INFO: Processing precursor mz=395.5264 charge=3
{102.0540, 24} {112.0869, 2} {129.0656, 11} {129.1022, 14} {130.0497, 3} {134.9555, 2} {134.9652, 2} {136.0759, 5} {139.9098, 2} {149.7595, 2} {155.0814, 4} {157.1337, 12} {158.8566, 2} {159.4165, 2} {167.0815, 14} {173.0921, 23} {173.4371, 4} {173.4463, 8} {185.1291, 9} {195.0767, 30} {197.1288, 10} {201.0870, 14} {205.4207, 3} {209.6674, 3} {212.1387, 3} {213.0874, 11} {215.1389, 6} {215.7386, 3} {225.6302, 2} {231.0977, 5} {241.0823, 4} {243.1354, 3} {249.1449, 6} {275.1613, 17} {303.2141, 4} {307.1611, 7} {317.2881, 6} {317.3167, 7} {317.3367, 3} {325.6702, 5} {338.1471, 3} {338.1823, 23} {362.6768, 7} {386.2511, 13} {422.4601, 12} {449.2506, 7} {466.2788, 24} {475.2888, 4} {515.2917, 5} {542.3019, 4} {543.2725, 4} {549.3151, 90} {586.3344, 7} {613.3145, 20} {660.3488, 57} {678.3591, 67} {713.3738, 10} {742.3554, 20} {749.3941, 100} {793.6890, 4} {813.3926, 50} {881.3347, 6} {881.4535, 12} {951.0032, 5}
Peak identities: {"338.1823": "y2", "466.2788": "y3", "613.3145": "y4", "307.1611": "y4 2+", "742.3554": "y5", "813.3926": "y6", "449.2506": "y3-NH3", "549.3151": "y4-CH4SO", "275.1613": "y4-CH4SO 2+", "678.3591": "y5-CH4SO", "362.6768": "y5-H2O 2+", "749.3941": "y6-CH4SO", "241.0823": "b2-H2O", "102.0540": "a1", "231.0977": "a2", "112.0869": "imm R-NH3", "136.0759": "imm Y"}
Putative IDs: {"EELAEM(+15.99)KRY": 0.99}
Modified residues: oxidation on M6
Formula: C50H81N13O18S
Monoisotopic mass: 1183.5543 Da
Precursor error: +2.6 ppm
Explained intensity: 55%
Stretches of unproven order: E1-L3, R8-Y9

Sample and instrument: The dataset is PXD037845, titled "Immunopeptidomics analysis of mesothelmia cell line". Source species: Homo sapiens. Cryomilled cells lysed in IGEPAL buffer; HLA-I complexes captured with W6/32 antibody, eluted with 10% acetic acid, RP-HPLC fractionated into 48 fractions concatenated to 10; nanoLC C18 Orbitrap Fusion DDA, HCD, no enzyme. Digestion enzyme: none used. Instrument: Orbitrap Fusion.